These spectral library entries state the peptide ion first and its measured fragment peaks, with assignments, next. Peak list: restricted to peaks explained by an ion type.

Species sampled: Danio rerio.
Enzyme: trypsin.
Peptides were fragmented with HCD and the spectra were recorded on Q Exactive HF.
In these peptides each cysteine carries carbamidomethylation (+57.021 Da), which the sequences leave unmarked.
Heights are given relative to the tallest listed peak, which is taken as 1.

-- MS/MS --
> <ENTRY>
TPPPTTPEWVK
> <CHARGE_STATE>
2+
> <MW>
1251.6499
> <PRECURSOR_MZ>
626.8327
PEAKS
129.103 : 0.23 (y1-H2O),
130.087 : 0.08 (y1-NH3),
147.113 : 0.18 (y1),
159.091 : 0.08 (imm. W),
171.113 : 0.80 (a2),
199.108 : 0.45 (b2),
296.161 : 0.11 (b3),
479.254 : 0.18 (y8++),
527.784 : 0.59 (y9++),
576.312 : 0.30 (y10++),
658.357 : 0.24 (y5),
860.455 : 0.08 (y7),
957.509 : 0.44 (y8),
1054.562 : 1.00 (y9)
P(correct): 0.99

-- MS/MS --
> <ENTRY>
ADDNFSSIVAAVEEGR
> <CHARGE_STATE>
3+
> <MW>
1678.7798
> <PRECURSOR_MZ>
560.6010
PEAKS
120.081 : 0.37 (imm. F),
143.118 : 0.18 (internal VA-CO),
159.079 : 0.07 (a2),
171.113 : 0.17 (internal VA),
173.129 : 0.31 (internal SI-CO),
175.119 : 0.22 (y1),
187.072 : 0.14 (b2),
201.124 : 0.16 (internal SI),
230.079 : 0.09 (internal DN),
232.141 : 0.22 (y2),
262.119 : 0.06 (internal NF),
295.151 : 0.13 (y5++),
361.182 : 0.25 (y3),
416.145 : 0.06 (b4),
472.216 : 0.07 (y4-H2O),
490.225 : 0.71 (y4),
563.210 : 0.12 (b5),
589.297 : 0.63 (y5),
660.332 : 0.82 (y6),
719.266 : 0.11 (b7-H2O),
720.245 : 0.06 (b7-NH3),
731.371 : 1.00 (y7),
830.438 : 0.27 (y8),
832.348 : 0.09 (b8-H2O),
833.340 : 0.09 (b8-NH3)
P(correct): 0.99

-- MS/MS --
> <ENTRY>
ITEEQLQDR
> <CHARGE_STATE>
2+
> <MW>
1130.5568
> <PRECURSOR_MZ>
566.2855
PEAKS
112.087 : 0.25 (imm. R-NH3),
175.120 : 1.00 (y1),
187.145 : 0.42 (a2),
197.129 : 0.49 (b2-H2O),
215.139 : 0.41 (b2),
418.207 : 0.27 (y3),
531.290 : 0.28 (y4),
659.351 : 0.33 (y5),
788.390 : 0.36 (y6),
917.439 : 0.93 (y7),
1018.480 : 0.50 (y8)
P(correct): 0.99

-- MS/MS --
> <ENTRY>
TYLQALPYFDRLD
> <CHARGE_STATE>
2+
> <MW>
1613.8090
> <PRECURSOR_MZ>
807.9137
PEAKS
120.082 : 0.11 (imm. F),
136.076 : 0.08 (imm. Y),
200.102 : 0.05 (internal QA),
237.124 : 0.31 (a2),
242.150 : 0.11 (internal LQ),
265.119 : 0.26 (b2),
313.188 : 0.13 (internal LQA),
360.194 : 0.04 (b3-H2O),
378.205 : 0.07 (b3),
403.232 : 0.08 (y3),
405.213 : 0.02 (internal YLQ),
476.251 : 0.03 (internal YLQA),
506.262 : 0.04 (b4),
518.261 : 0.02 (y4),
549.303 : 0.03 (a5),
559.291 : 0.06 (b5-H2O),
560.280 : 0.04 (b5-NH3),
577.300 : 0.09 (b5),
665.325 : 0.04 (y5),
672.375 : 0.03 (b6-H2O),
679.322 : 0.04 (internal PYFDR),
690.387 : 0.02 (b6),
792.401 : 0.04 (internal PYFDRL),
828.387 : 0.03 (y6),
908.418 : 0.04 (y7-NH3),
925.445 : 1.00 (y7),
1038.530 : 0.23 (y8),
1109.564 : 0.30 (y9),
1219.618 : 0.03 (y10-H2O),
1237.622 : 0.17 (y10),
1350.710 : 0.08 (y11),
1351.685 : 0.02 (b11-NH3)
P(correct): 0.99